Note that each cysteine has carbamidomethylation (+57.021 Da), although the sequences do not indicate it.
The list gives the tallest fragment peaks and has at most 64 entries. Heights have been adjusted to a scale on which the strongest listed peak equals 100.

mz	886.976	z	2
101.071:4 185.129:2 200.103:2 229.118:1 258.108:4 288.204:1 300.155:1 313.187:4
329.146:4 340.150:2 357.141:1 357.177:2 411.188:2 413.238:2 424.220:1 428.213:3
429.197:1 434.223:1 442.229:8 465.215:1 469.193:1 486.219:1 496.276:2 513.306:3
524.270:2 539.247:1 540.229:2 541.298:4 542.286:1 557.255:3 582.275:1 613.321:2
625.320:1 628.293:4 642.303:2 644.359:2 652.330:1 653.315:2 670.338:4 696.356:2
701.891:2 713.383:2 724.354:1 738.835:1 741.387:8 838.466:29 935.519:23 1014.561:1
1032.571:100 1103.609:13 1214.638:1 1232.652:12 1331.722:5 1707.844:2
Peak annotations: nothing assigned
Peptide call: unassigned
Neutral mass: 1771.937 Da

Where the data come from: organism=Nicotiana benthamiana. Recorded for this sample: material: leaf nuclear fractions and isolated Cajal bodies; extract: fluorescence-activated sorted nuclei and particles, crosslink reversed; method: label-free, Orbitrap Exploris 480, top20 HCD; pooled peak list. The proteins had been digested by trypsin. Charge deconvolution was applied to those fragments whose charge was readable.